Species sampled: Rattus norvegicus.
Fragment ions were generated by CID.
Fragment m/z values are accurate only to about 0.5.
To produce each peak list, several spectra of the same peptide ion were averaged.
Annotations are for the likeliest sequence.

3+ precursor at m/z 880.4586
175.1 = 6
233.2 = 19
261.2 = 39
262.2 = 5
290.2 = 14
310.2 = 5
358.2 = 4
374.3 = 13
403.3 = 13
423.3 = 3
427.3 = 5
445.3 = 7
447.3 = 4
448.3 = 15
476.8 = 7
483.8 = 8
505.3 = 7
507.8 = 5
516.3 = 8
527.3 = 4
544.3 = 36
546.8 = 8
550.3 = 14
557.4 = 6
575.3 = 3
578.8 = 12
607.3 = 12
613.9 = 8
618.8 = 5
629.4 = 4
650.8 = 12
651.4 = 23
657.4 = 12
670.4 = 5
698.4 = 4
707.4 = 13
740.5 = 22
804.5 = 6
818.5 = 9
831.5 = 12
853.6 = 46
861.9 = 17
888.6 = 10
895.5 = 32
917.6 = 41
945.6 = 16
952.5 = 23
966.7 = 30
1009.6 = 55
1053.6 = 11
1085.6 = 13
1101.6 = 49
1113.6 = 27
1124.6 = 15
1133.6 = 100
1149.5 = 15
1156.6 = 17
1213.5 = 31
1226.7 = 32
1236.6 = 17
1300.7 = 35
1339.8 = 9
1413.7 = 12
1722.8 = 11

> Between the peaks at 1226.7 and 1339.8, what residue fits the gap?
A gap of 113.1 fits leucine or isoleucine (L/I), residue mass 113.1.

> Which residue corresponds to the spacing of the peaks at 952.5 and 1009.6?
The step is 57.1; glycine (G) has residue mass 57.0 and matches it.

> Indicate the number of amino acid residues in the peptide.
Its length is 24 residues.

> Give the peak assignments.
ion	m/z
y21++	1133.6
y9	1009.6
b8	917.6
b2	261.2
y12	1300.7
y7	895.5
b11	1226.7
y11	1213.5
b10	1113.6
y8	952.5
y5	651.4
a2	233.2
y10	1156.6
y16++	861.9
y21-H2O++	1124.6
y7++	448.3
y2	290.2
y4	550.3
y13++	707.4
y3	403.3
b3	374.3
y12++	650.8
y13	1413.7
y10++	578.8
y11++	607.3
y16	1722.8
b7	818.5
b12	1339.8
b11++	613.9
y9++	505.3
y8++	476.8
y15-H2O++	804.5
y1	175.1
b10++	557.4
b12++	670.4
b9++	507.8
y13-H2O++	698.4

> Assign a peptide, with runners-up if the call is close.
FILPPSYVPVILSGM(+15.99)GGPM(+15.99)TFIDR, almost certain